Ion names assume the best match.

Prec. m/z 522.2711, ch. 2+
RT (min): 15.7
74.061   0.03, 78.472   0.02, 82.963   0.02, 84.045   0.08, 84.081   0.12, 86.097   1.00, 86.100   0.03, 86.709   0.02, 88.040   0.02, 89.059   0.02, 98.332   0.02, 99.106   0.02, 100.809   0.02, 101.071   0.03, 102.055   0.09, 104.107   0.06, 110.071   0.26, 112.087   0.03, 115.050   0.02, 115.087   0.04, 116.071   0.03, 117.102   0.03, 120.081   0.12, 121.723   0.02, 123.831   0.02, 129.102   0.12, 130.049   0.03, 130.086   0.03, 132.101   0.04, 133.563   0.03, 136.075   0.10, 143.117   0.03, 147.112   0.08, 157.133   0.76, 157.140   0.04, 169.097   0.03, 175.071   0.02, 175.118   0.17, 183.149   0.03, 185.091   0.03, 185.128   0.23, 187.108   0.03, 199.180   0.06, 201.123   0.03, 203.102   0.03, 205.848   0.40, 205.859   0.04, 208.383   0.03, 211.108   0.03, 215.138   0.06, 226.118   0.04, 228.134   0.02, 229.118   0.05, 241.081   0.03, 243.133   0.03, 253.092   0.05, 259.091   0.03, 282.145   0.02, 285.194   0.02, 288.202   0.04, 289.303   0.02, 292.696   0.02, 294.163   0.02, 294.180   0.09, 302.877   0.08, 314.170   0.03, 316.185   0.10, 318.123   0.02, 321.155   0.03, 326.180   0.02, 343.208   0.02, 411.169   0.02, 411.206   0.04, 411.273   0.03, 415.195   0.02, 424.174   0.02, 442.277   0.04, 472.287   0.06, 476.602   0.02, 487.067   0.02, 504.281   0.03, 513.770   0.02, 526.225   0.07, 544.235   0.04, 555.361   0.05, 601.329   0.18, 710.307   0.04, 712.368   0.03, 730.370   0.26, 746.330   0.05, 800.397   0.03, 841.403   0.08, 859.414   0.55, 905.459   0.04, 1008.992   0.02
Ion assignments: 132.101 y1 +L; 316.185 y3 +PS; 472.287 y4 +R; 601.329 y5 +E; 730.370 y6 +E; 859.414 y7 +E; 185.128 b2 +AL; 314.170 b3 +E; 201.123 y2-H2O; 228.134 y4-NH3 2+; 841.403 y7-H2O; 157.133 a2; 185.091 internal PS; 215.138 internal LE-CO; 241.081 internal EE-H2O; 243.133 internal LE; 259.091 internal EE; 415.195 internal EER; 544.235 internal EEER; 84.045 imm E-H2O; 86.097 imm L/I; 102.055 imm E; 112.087 imm R-NH3
Leading candidate: ALEEERPSL
Confidence: 99%
Modifications: none
Molecular formula: C44H74N12O17
Theoretical neutral mass: 1042.5295 Da
Mass error: -1.8 ppm
Matched intensity: 52%
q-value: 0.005
Measured neutral mass: 1042.528 Da
Order not shown by the fragments: A1-L2, P7-S8

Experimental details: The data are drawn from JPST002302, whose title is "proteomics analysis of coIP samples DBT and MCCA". The specimen is from Mus musculus. Recorded for this sample: genotype: wild type; treatment: IgG control pull-down. Digestion was done with trypsin. Instrument: Q Exactive (fragmentation by HCD).